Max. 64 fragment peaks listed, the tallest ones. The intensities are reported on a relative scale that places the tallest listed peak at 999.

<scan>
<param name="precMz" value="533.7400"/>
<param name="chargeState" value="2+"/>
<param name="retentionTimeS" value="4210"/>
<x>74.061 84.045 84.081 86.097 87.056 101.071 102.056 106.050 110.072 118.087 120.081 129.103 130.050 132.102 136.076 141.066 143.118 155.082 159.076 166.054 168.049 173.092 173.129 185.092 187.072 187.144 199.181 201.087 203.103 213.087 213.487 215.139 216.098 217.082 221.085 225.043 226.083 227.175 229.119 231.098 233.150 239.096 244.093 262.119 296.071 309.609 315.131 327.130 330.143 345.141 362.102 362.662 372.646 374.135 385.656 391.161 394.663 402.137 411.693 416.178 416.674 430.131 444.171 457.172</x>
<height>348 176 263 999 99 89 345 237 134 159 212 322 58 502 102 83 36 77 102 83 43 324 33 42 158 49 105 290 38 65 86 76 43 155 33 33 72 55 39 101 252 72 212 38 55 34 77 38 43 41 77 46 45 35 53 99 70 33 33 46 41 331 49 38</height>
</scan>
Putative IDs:
1) AENEFNETL [95%]
Mods: none
Molecular formula: C45H67N11O19
Precursor error: +3.7 ppm
Explained intensity: 49%
Bonds covered: 5 of 8
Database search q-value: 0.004
Residues the ladder does not order: A1-E2, F5-E7
Peak annotations: 74.06 -> immonium T, 84.05 -> immonium E-H2O, 86.10 -> immonium L/I, 87.06 -> immonium N, 102.06 -> immonium E, 120.08 -> immonium F, 132.10 -> y1+, 173.09 -> a2+, 201.09 -> b2+, 215.14 -> y2-H2O+, 233.15 -> y2+, 315.13 -> b3+, 327.13 -> internal-NET-H2O, 345.14 -> internal-NET, 391.16 -> internal-NEF, 416.18 -> a4+, 444.17 -> b4+

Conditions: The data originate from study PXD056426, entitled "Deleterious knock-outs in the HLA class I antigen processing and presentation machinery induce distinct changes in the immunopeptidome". The origin of the sample is Homo sapiens. The study examines how knocking out single genes of the HLA class I antigen processing and presentation machinery (B2M, TAP1, TAP2, TAPBP, IRF2, PDIA3, ERAP1, GANAB, SPPL3, CANX, CALR) in isogenic HAP1 cells changes the presented immunopeptidome compared with wild type cells. Three biological replicates per clone were immunoprecipitated for HLA-I peptides and measured by DDA and DIA, alongside shotgun proteomics. Experimental condition: strain: HAP1; material: cultured cells; extract: HLA class I immunopeptides (W6/32 immunoprecipitation). Keep in mind that nobody digested this sample with a protease before measuring it. Acquired on Q Exactive HF with HCD.